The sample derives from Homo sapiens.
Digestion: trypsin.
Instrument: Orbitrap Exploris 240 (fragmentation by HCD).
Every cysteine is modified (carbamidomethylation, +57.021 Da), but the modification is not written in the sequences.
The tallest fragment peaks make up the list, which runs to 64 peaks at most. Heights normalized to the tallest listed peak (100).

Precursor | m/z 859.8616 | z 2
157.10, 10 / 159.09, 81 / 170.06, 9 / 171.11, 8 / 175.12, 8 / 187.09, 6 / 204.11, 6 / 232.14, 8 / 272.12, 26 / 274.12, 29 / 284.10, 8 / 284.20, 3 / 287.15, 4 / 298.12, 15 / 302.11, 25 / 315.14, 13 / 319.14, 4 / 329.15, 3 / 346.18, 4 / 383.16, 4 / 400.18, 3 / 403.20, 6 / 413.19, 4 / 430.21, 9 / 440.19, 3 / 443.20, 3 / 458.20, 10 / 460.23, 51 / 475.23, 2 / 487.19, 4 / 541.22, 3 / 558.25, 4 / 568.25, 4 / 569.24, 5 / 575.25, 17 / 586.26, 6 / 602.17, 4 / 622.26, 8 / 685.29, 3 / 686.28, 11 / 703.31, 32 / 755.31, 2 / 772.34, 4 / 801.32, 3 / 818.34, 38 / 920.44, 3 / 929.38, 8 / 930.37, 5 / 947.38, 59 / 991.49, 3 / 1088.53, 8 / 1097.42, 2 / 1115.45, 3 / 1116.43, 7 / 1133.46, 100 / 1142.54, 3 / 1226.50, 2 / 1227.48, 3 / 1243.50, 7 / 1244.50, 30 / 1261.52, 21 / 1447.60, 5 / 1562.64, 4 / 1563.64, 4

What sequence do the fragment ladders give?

Since the precursor at m/z 859.8616 has charge 2+, its neutral mass is 1717.709 Da.

y series, C-terminal end first, starting from the mass of water plus a proton (19.018):
y1 175.12: +156.10 = R
y2 232.14: +57.02 = G
y3 346.18: +114.04 = N
y4 403.20: +57.02 = G
y5 460.23: +57.03 = G
y6 575.25: +115.02 = D
y7 703.31: +128.06 = Q
y8 818.34: +115.03 = D
y9 947.38: +129.04 = E
y10 1133.46: +186.08 = W
y11 1261.52: +128.06 = Q
y12 1447.60: +186.08 = W
y13 1562.64: +115.04 = D
The last y ion falls 156.08 short of MH+, which corresponds to perhaps G + V (order unknown)

b series, reading in from the N-terminus, initial value a proton (1.007):
b ion 157.10: +156.09 = perhaps R, or G + V (order unknown)
b ion 272.12: +115.02 = D
b ion 458.20: +186.08 = W
b ion 586.26: +128.06 = Q
b ion 772.34: +186.08 = W

Reading, N- to C-terminus: [156.09]DWQWEDQDGGNGR (unresolved stretches are given as masses).

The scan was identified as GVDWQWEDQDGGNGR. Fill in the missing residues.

GV accounts for the 156.09 gap (calc. 156.090).
The whole peptide comes to 1717.708 Da, against 1717.709 measured.

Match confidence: near certain, 99%
Fragment annotation: b2 at 157.10; W immonium at 159.09; y1 at 175.12; y2 at 232.14; b3 at 272.12; int. DW-CO at 274.12; int. WQ-CO at 287.15; int. DW at 302.11; int. WQ at 315.14; y3-NH3 at 329.15; y3 at 346.18; y4 at 403.20; a4 at 430.21; b4-H2O at 440.19; y5-NH3 at 443.20; b4 at 458.20; y5 at 460.23; b5-H2O at 568.25; b5-NH3 at 569.24; y6 at 575.25; b5 at 586.26; y11-H2O^2+ at 622.26; y7-NH3 at 686.28; y7 at 703.31; b6-NH3 at 755.31; b6 at 772.34; y8-NH3 at 801.32; y8 at 818.34; y9-H2O at 929.38; y9 at 947.38; y10-H2O at 1115.45; y10-NH3 at 1116.43; y10 at 1133.46; y11-H2O at 1243.50; y11-NH3 at 1244.50; y11 at 1261.52; y12 at 1447.60; y13 at 1562.64; y13 iso1 at 1563.64